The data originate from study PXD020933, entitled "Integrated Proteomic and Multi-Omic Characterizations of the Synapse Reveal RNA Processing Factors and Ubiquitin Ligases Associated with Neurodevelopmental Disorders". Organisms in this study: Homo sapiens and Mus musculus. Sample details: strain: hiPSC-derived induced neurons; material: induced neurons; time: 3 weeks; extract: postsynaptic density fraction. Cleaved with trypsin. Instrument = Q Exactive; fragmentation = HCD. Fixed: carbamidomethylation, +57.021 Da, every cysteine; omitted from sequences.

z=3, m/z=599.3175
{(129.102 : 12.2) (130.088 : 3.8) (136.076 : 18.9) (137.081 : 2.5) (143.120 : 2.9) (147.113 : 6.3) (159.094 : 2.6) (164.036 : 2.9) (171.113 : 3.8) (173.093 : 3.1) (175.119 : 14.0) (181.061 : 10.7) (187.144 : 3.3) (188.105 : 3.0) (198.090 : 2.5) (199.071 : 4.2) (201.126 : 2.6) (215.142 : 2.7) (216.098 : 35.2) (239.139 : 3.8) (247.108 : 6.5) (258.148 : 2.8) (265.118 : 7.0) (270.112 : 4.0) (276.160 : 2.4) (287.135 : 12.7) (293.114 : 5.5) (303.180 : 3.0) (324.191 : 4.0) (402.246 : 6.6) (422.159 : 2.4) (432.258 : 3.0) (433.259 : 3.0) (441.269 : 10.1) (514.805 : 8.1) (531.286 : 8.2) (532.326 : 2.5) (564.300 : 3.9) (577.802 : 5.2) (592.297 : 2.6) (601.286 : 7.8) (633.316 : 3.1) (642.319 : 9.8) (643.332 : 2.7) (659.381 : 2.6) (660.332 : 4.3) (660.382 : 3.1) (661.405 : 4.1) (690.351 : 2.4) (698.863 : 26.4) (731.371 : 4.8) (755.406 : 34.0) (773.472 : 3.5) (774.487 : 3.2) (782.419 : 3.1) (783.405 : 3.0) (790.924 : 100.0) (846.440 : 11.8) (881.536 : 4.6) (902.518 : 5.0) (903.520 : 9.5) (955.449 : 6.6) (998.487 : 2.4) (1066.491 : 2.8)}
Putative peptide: SQALLERD(-h2o)GLAEEVQR
Probability correct: 0.85
Other candidates: something else, probability 0.15
Mods: dehydration on D8
Elemental formula: C75H126N24O27
Calculated monoisotopic mass: 1794.9224 Da
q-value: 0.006
Protein's organism: Homo sapiens
Labelled peaks:
y1: 175.119
y2: 303.180
y3: 402.246
y4: 531.286
y5: 660.332
y6: 731.371
y9: 998.487
y10 2+: 577.802
y11 2+: 642.319
y12 2+: 698.863
y13 2+: 755.406
y14 2+: 790.924
b2: 216.098
b3: 287.135
y12-NH3 2+: 690.351
y14-NH3 2+: 782.419
y15-NH3 2+: 846.440
b2-H2O: 198.090
b2-NH3: 199.071
b3-NH3: 270.112
a2: 188.105
internal GL-CO: 143.120
internal GL: 171.113